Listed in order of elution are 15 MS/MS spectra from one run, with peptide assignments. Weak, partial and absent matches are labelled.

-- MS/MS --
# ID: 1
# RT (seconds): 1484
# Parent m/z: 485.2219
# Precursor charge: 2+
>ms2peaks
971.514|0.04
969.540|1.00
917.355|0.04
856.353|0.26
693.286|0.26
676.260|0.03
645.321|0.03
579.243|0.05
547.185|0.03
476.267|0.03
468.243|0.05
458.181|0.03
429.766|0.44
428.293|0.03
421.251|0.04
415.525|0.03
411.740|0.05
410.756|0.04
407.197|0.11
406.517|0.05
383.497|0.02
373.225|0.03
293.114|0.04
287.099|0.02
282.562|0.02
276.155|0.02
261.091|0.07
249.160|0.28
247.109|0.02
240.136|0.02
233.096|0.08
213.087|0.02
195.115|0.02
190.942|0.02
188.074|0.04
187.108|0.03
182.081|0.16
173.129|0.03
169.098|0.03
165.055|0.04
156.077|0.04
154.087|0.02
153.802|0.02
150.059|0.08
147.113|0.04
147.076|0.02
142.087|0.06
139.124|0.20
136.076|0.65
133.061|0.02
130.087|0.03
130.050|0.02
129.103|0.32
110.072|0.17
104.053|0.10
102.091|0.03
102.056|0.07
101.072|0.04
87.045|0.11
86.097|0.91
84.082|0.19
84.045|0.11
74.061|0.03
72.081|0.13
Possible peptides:
1. IYNGDMEK (prob. 98%)
Matched peaks: [(86.10, "imm. L/I"), (136.08, "imm. Y"), (129.10, "y1-H2O"), (249.16, "a2"), (856.35, "y7"), (693.29, "y6"), (84.08, "imm. K-NH3"), (84.05, "imm. E-H2O"), (407.20, "y3"), (104.05, "imm. M"), (102.06, "imm. E"), (579.24, "y5"), (147.11, "y1"), (676.26, "y6-NH3"), (130.09, "y1-NH3"), (287.10, "int. NGD"), (276.16, "y2")]

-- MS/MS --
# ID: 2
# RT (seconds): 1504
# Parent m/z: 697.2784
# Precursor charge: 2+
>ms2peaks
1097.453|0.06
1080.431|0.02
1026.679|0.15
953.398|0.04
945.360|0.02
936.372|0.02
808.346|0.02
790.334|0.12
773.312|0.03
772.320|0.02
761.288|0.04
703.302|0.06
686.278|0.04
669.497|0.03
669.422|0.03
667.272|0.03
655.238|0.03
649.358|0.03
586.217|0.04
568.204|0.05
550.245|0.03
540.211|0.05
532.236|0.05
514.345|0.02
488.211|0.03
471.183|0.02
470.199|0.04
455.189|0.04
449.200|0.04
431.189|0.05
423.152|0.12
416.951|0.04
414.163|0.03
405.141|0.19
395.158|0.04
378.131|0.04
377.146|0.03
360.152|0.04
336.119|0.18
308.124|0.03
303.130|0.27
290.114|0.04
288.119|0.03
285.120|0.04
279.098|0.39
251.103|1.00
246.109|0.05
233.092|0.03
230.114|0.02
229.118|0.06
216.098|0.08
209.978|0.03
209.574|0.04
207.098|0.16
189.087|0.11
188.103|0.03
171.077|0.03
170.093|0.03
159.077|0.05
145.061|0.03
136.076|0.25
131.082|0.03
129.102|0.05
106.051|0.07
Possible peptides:
1. DYGSYSGNTQGGTS (prob. 99%)
Matched peaks: [(251.10, "a2"), (279.10, "b2"), (303.13, "y4-H2O"), (136.08, "imm. Y"), (405.14, "b4-H2O"), (336.12, "b3"), (207.10, "y2"), (790.33, "y9-H2O"), (423.15, "b4"), (189.09, "y2-H2O"), (216.10, "int. NT"), (106.05, "y1"), (703.30, "y8-H2O"), (1097.45, "y12-H2O"), (246.11, "y3-H2O"), (568.20, "b5-H2O"), (532.24, "y6-H2O"), (159.08, "int. GT"), (431.19, "y5-H2O"), (953.40, "y10-H2O"), (360.15, "int. SGNT"), (395.16, "a4"), (449.20, "y5"), (586.22, "b5"), (131.08, "int. GT-CO"), (145.06, "int. GS"), (550.25, "y6"), (188.10, "int. NT-CO"), (655.24, "b6-H2O"), (308.12, "a3"), (230.11, "int. TQ"), (945.36, "b9"), (808.35, "y9")]

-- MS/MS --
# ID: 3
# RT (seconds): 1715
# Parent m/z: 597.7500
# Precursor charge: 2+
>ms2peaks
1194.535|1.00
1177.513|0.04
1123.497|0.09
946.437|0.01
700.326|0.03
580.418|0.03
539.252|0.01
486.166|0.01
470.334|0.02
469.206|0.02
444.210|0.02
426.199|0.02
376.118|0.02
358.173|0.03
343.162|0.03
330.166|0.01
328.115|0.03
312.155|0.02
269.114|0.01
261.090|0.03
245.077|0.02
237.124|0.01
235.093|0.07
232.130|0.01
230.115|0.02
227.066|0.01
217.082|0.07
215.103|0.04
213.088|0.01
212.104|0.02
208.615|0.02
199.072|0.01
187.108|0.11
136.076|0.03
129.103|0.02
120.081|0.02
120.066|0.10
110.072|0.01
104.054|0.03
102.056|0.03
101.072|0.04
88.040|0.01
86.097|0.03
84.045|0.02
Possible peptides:
1. DVQTQQMEDT (prob. 98%)
Matched peaks: [(187.11, "a2"), (120.07, "y1"), (217.08, "y2-H2O"), (235.09, "y2"), (215.10, "b2"), (101.07, "imm. Q"), (358.17, "int. QTQ"), (343.16, "b3"), (102.06, "y1-H2O"), (104.05, "imm. M"), (700.33, "b6"), (84.05, "imm. E-H2O"), (444.21, "b4"), (376.12, "int. MED"), (426.20, "b4-H2O"), (88.04, "a1")]

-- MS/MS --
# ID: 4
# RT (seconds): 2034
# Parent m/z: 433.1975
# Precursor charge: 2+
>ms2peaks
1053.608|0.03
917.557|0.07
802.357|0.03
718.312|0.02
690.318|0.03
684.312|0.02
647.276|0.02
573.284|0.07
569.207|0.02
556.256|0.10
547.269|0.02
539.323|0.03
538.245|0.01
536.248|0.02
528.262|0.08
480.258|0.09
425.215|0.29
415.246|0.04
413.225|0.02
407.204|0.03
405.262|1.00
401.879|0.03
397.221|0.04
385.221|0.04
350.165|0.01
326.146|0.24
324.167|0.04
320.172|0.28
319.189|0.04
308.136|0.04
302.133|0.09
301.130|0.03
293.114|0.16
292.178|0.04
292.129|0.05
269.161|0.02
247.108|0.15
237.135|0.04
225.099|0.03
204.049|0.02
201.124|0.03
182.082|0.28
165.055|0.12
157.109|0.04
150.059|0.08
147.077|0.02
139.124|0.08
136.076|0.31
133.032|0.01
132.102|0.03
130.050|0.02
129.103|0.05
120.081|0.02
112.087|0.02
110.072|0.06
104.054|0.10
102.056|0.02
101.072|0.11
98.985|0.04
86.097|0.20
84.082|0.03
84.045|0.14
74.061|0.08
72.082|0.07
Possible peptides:
1. TSHVMQY (prob. 70%)
Matched peaks: [(136.08, "imm. Y"), (425.22, "b4"), (182.08, "y1"), (326.15, "b3"), (293.11, "y2-NH3"), (84.05, "imm. Q-NH3"), (101.07, "imm. Q"), (104.05, "imm. M"), (556.26, "b5"), (528.26, "a5"), (74.06, "a1"), (72.08, "imm. V"), (110.07, "imm. H"), (292.13, "y2-H2O"), (397.22, "a4"), (324.17, "int. SHV"), (308.14, "b3-H2O"), (407.20, "b4-H2O"), (684.31, "b6"), (538.25, "b5-H2O")]

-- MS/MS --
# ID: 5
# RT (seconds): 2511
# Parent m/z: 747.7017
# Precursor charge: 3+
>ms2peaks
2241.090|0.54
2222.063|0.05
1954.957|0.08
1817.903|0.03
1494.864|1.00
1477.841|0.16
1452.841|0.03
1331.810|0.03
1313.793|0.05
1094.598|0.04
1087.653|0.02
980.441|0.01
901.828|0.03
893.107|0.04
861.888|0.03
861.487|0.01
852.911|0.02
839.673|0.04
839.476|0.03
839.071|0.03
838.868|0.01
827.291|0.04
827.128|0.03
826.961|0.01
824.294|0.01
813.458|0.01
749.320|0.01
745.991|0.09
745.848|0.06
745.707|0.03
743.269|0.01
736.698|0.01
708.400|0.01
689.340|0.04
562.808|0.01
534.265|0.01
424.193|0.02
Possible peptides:
1. SAQHLDNVDQTGPKAWKGSTT (prob. 60%)
Matched peaks: [(2241.09, "precursor"), (1954.96, "y18"), (1817.90, "y17"), (424.19, "b4"), (852.91, "y16^2"), (749.32, "b7-NH3"), (980.44, "b9")]

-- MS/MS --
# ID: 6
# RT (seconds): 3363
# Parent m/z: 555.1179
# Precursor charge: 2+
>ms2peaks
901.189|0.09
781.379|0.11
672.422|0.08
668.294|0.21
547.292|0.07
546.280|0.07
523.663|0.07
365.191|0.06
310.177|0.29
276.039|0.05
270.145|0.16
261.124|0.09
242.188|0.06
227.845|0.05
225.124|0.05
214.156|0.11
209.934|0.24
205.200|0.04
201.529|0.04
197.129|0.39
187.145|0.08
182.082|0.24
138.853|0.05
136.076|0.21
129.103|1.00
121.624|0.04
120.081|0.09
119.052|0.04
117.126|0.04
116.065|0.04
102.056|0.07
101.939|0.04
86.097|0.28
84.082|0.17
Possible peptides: no confident match

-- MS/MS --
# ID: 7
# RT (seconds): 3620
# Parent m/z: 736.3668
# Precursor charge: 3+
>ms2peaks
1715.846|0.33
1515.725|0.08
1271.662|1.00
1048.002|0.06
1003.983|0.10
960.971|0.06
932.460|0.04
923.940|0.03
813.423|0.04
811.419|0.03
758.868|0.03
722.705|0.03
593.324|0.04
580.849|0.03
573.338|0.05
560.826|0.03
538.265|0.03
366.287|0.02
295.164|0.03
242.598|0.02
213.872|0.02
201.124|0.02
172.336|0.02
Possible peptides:
1. LSSGFSLEDPQTHSNRIYR (prob. 60%)
Matched peaks: [(1271.66, "y10"), (1715.85, "y14"), (1003.98, "y17^2"), (1515.73, "y12"), (201.12, "b2")]

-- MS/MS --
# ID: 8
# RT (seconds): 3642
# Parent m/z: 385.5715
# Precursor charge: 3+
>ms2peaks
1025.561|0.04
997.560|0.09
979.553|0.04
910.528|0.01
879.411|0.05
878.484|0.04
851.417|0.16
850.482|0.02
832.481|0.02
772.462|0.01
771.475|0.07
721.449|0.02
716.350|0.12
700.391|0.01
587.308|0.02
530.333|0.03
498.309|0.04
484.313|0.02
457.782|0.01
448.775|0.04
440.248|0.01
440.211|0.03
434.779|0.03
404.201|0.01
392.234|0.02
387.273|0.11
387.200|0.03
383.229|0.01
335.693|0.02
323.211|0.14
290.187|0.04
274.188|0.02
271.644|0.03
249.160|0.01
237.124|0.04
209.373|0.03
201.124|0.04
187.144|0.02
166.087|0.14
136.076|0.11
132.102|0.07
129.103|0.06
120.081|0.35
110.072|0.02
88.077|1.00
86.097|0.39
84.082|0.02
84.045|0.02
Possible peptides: not identified

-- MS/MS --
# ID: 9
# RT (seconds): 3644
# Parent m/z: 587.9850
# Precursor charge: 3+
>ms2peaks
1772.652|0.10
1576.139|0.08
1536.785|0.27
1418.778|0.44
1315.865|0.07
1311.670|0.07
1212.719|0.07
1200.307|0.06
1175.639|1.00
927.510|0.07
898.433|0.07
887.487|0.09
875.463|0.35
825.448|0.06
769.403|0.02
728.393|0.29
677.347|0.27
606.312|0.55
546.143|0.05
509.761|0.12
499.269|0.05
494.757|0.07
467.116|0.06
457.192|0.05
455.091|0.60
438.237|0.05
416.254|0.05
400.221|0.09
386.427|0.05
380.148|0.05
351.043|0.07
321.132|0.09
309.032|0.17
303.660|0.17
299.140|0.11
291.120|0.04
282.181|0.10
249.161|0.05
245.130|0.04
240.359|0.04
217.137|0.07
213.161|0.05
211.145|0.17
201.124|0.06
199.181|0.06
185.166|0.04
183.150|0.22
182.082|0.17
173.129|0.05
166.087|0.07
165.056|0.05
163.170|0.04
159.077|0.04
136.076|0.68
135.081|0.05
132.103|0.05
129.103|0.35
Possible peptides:
1. ASTKGPSVFPLAPSSKST (prob. 90%)
Matched peaks: [(606.31, "y6"), (875.46, "b9"), (728.39, "b8"), (677.35, "y7"), (303.66, "y6^2"), (282.18, "int. PLA"), (887.49, "y9"), (400.22, "int. PSSK"), (438.24, "b9^2"), (159.08, "b2")]

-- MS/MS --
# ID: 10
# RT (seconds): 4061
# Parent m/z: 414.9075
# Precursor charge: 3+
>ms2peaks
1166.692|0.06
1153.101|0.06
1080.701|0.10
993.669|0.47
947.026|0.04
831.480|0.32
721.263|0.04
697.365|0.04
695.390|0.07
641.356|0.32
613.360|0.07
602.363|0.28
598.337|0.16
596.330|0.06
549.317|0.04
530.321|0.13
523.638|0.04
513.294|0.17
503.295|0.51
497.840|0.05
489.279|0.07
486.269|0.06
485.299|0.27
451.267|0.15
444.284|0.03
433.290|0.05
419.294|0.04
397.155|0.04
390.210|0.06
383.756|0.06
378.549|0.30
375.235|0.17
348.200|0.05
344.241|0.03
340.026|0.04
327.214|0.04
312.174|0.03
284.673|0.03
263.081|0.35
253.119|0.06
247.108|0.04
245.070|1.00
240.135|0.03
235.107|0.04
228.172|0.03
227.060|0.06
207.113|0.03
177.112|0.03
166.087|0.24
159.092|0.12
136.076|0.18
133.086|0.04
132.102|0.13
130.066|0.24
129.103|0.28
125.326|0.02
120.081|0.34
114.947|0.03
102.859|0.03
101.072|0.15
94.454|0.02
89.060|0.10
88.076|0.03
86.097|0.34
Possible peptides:
1. GRLWQVQSRL (prob. 98%)
Matched peaks: [(503.30, "y4"), (86.10, "imm. L/I"), (641.36, "b5"), (602.36, "y5"), (485.30, "a4"), (375.24, "y3"), (513.29, "b4"), (101.07, "imm. Q"), (132.10, "y1"), (159.09, "imm. W"), (613.36, "a5"), (486.27, "y4-NH3"), (327.21, "b3"), (312.17, "b5-H2O^2")]

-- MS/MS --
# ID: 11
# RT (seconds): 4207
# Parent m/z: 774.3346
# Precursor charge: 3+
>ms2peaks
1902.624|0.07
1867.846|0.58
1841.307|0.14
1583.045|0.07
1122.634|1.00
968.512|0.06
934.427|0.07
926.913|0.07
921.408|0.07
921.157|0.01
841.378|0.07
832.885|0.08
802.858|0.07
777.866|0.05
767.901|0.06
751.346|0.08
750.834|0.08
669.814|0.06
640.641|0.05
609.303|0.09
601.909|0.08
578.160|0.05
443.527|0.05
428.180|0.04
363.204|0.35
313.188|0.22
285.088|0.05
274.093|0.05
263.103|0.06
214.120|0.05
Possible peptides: unassigned

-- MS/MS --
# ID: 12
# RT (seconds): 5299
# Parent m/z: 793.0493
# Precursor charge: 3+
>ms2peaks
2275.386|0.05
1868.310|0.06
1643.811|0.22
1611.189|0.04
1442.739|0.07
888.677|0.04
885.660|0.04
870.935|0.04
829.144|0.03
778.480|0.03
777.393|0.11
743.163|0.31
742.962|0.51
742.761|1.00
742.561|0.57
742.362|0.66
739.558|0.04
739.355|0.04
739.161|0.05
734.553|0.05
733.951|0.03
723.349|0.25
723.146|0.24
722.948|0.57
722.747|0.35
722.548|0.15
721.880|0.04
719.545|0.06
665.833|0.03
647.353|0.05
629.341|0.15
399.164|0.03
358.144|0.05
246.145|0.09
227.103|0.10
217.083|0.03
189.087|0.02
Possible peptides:
1. SELQSQMQRQLLSNPEMMVQ (prob. 90%)
Matched peaks: [(1643.81, "b14"), (246.15, "y2"), (1442.74, "b12"), (870.94, "b15^2"), (721.88, "b12^2"), (217.08, "b2"), (189.09, "a2")]

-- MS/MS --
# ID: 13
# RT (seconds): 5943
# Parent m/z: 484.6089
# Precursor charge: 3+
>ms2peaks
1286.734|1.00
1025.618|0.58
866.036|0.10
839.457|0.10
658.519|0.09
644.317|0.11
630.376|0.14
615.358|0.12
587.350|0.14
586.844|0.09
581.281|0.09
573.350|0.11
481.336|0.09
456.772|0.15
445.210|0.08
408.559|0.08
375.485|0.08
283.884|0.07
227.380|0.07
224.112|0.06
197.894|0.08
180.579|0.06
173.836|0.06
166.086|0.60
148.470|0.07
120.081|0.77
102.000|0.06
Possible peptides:
1. SRNLRTALIFGGF (prob. 90%)
Matched peaks: [(1286.73, "b12"), (120.08, "imm. F"), (166.09, "y1"), (1025.62, "b9"), (456.77, "b8^2"), (615.36, "b11^2"), (586.84, "b10^2")]

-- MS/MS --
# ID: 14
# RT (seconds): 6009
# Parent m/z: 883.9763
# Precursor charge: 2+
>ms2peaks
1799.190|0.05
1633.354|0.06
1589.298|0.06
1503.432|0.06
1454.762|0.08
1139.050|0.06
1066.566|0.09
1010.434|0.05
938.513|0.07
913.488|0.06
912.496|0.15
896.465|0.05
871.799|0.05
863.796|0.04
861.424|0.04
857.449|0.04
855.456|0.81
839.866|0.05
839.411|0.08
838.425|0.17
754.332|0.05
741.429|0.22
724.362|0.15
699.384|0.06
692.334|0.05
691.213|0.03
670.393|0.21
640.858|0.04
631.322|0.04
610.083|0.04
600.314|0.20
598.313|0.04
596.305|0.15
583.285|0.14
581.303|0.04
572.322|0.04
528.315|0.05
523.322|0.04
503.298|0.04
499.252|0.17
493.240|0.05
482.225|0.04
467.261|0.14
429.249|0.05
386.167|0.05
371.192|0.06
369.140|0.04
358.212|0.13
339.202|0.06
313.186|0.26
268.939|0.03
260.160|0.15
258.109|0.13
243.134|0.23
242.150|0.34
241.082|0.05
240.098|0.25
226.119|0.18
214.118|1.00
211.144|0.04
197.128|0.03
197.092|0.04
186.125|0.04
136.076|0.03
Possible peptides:
1. VNVPLFAGNPQLQEQL (prob. 90%)
Matched peaks: [(214.12, "b2"), (855.46, "y7"), (242.15, "y2-H2O"), (313.19, "b3"), (240.10, "int. QE-H2O"), (243.13, "y2-NH3"), (741.43, "b7"), (670.39, "b6"), (600.31, "int. PLFAGN"), (226.12, "int. PQ"), (499.25, "y4-H2O"), (838.43, "y7-NH3"), (724.36, "int. PQLQEQ"), (260.16, "y2"), (596.31, "int. PQLQE"), (912.50, "b9"), (467.26, "int. PQLQ"), (358.21, "int. PLF"), (258.11, "int. QE"), (1454.76, "y13"), (339.20, "int. PQL"), (371.19, "y3-H2O"), (429.25, "int. PLFA"), (386.17, "int. QEQ"), (523.32, "b5"), (211.14, "int. PL"), (197.09, "b2-NH3"), (186.13, "a2"), (197.13, "int. VP")]

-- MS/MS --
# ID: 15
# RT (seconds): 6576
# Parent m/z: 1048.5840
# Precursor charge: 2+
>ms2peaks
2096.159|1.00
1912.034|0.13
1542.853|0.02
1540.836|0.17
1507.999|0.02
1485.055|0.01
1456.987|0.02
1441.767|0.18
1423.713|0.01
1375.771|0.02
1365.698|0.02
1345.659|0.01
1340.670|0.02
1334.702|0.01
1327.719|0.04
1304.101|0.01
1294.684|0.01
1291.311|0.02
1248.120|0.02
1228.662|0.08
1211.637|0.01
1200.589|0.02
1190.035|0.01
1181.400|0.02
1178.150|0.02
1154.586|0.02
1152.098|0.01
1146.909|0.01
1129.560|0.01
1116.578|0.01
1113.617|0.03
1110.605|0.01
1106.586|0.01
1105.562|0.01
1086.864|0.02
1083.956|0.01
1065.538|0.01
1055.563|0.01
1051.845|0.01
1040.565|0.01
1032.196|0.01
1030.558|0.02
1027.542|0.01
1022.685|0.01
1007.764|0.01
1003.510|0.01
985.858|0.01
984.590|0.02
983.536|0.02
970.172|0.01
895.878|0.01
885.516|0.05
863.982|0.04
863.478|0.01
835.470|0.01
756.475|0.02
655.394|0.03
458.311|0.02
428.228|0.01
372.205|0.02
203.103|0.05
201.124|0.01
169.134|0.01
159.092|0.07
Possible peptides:
1. ALWGKVNVDEVGGEALGRLL (prob. 99%)
Matched peaks: [(2096.16, "precursor"), (1441.77, "y14"), (1540.84, "y15"), (1912.03, "y18"), (1228.66, "y12"), (159.09, "imm. W"), (885.52, "y9"), (1327.72, "y13"), (1113.62, "y11"), (655.39, "b6"), (458.31, "y4"), (983.54, "b9"), (984.59, "y10"), (372.21, "int. WGK"), (863.48, "y17^2"), (1211.64, "b11"), (428.23, "b4")]

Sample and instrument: The sample was obtained from Homo sapiens. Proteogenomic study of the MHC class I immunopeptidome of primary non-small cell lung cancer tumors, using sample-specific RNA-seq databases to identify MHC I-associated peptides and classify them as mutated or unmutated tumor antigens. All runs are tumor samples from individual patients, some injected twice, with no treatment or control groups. Experimental condition: material: lung tumor tissue; clinical group: non-small cell lung carcinoma; extract: MHC class I immunoprecipitation (W6/32), eluted peptides. Protease treatment was omitted before the peptides were measured. Source instrument: orbitrap.